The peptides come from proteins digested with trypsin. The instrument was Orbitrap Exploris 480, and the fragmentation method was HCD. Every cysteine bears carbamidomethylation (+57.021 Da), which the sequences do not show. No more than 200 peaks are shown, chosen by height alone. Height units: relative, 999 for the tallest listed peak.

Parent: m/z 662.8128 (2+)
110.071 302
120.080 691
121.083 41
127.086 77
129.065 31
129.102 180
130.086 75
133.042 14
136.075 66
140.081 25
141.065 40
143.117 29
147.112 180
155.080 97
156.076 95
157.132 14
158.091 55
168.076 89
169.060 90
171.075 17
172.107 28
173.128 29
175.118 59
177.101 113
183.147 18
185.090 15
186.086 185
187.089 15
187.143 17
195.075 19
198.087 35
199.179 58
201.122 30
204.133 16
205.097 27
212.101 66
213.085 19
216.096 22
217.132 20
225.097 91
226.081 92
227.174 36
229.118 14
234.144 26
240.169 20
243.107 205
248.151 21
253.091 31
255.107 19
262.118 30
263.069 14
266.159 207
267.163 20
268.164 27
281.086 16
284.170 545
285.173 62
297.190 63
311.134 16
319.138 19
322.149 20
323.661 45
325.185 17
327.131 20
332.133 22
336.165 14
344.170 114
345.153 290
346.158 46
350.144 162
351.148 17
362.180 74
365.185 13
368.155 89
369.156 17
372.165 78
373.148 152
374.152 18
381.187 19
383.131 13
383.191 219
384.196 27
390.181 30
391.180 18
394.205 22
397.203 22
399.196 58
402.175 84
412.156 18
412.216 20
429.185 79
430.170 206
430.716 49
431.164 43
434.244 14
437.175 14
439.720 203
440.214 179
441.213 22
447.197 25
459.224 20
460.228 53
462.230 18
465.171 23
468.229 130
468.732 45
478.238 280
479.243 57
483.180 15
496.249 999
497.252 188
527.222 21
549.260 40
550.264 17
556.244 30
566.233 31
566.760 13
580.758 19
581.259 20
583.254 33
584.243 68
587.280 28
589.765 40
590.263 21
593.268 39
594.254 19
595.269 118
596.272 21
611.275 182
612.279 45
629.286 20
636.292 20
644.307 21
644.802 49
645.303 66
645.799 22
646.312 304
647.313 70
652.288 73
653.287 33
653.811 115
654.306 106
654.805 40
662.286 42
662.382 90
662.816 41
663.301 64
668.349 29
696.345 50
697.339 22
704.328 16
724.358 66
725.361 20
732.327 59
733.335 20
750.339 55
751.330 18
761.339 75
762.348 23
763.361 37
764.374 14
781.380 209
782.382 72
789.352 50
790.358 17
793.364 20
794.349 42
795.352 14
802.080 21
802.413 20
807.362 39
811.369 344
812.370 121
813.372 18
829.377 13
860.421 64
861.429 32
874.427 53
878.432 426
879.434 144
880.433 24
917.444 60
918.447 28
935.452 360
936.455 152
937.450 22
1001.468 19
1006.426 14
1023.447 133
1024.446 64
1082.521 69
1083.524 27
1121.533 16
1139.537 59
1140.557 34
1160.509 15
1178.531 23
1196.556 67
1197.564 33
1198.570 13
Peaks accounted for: y1 +K (147.112), y2 +H (284.170), y3 +D (399.196), y4 +P (496.249), y5 +D (611.275), y6 +L (724.358), y7 +G (781.380), y8 +P (878.432), y8 2+ (439.720), y9 +G (935.452), y9 2+ (468.229), y10 +F (1082.521), y11 +G (1139.537), y12 +G (1196.556), b2 +QG (186.086), b3 +G (243.107), b5 +FG (447.197), b9 (829.377), b12 2+ +PDH (589.765), y1-H2O (129.102), y1-NH3 (130.086), y2-H2O (266.159), y3-H2O (381.187), y4-H2O (478.238), y5-H2O (593.268), y5-NH3 (594.254), y8-H2O (860.421), y8-H2O 2+ (430.716), y9-H2O (917.444), y9-H2O 2+ (459.224), y11-H2O (1121.533), b2-H2O (168.076), b2-NH3 (169.060), b3-H2O (225.097), b3-NH3 (226.081), b4-H2O (372.165), b4-NH3 (373.148), b5-H2O (429.185), b5-NH3 (430.170), b6-NH3 (527.222), b7-H2O (583.254), b7-NH3 (584.243), b8-H2O (696.345), b9-H2O (811.369), b11-H2O (1023.447), b12-H2O (1160.509), b12-H2O 2+ (580.758), a2 (158.091), parent-H2O 2+ (653.811), parent 2+ (662.816), internal-GP-CO (127.086), internal-GP (155.080), internal-GF-CO (177.101), internal-DP-CO (185.090), internal-LD-CO (201.122), internal-GF (205.097), internal-GPG (212.101), internal-DP (213.085), internal-LD (229.118), internal-DH (253.091), internal-GGF (262.118), internal-PGL (268.164), internal-GGFG (319.138), internal-GPGL (325.185), internal-PDH (350.144), internal-PGLD (383.191), internal-DPDH (465.171), internal-PGLDPD (595.269), H immonium (110.071), F immonium (120.080), F immonium isotope (121.083), b2 isotope (187.089), y2-H2O isotope (267.163), y2 isotope (285.173), internal-PDH isotope (351.148), b4-NH3 isotope (374.152), internal-PGLD isotope (384.196), y9 2+ isotope (468.732), y4-H2O isotope (479.243), y4 isotope (497.252), b12-H2O 2+ isotope (581.259), b12 2+ isotope (590.263), internal-PGLDPD isotope (596.272), y5 isotope (612.279), y6 isotope (725.361), y7 isotope (782.382), b9-H2O isotope (812.370), b9-H2O 2nd isotope (813.372), y8-H2O isotope (861.429), y8 isotope (879.434), y8 2nd isotope (880.433), y9-H2O isotope (918.447), y9 isotope (936.455), y9 2nd isotope (937.450), b11-H2O isotope (1024.446), y10 isotope (1083.524), y12 isotope (1197.564), y12 2nd isotope (1198.570)
Assignment: QGGFGPGLDPDHK [0.99]
Monoisotopic mass: 1323.6208 Da